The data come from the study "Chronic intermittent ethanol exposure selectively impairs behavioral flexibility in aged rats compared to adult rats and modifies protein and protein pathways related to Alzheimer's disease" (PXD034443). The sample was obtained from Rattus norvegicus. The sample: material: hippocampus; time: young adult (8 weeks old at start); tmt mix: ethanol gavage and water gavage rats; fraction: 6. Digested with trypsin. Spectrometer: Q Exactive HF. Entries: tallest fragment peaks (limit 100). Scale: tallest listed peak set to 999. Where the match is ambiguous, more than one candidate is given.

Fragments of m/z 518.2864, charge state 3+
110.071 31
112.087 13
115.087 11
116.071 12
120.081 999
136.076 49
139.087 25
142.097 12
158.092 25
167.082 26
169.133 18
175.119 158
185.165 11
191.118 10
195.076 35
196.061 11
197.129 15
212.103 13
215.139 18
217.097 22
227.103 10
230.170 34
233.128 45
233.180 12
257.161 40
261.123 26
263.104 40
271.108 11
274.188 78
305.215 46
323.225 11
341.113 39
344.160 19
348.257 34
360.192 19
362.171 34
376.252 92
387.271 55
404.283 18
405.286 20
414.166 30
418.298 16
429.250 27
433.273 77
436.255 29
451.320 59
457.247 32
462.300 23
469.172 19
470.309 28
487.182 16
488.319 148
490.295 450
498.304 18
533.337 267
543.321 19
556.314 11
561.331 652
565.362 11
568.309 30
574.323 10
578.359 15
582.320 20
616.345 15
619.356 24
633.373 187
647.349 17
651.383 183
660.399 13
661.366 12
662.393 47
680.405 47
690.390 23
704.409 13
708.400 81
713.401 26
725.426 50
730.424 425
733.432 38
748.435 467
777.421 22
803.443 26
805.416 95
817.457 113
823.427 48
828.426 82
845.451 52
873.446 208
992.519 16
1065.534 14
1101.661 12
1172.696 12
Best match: [TMTpro]-AGGAFDPYT[Dehydrated]LVR
Confidence: very low
Runners-up: [TMTpro]-AGGAFD[Dehydrated]PYTLVR [very low]
Positional isomers that this scan does not fully resolve.
Peaks accounted for (first sequence):
112.09: imm R-NH3
120.08: imm F
136.08: imm Y
158.09: y1-NH3
169.13: internal-T[Dehydrated]L-CO
175.12: y1
197.13: internal-T[Dehydrated]L
233.13: internal-PY-CO
257.16: y2-NH3
261.12: internal-PY
263.10: internal-FD
274.19: y2
305.22: cleaved tag
344.16: internal-PYT[Dehydrated]
348.26: a1
360.19: internal-YT[Dehydrated]L
376.25: b1
387.27: y3
433.27: b2
457.25: internal-PYT[Dehydrated]L
462.30: a3
470.31: y4
490.30: b3
533.34: a4
543.32: b4-H2O
556.31: internal-PYT[Dehydrated]LV
561.33: b4
616.35: y5-NH3
633.37: y5
680.41: a5
690.39: b5-H2O
708.40: b5
713.40: y6-NH3
730.42: y6
805.42: b6-H2O
823.43: b6
828.43: y7-NH3
845.45: y7
992.52: y8
1065.53: b8-H2O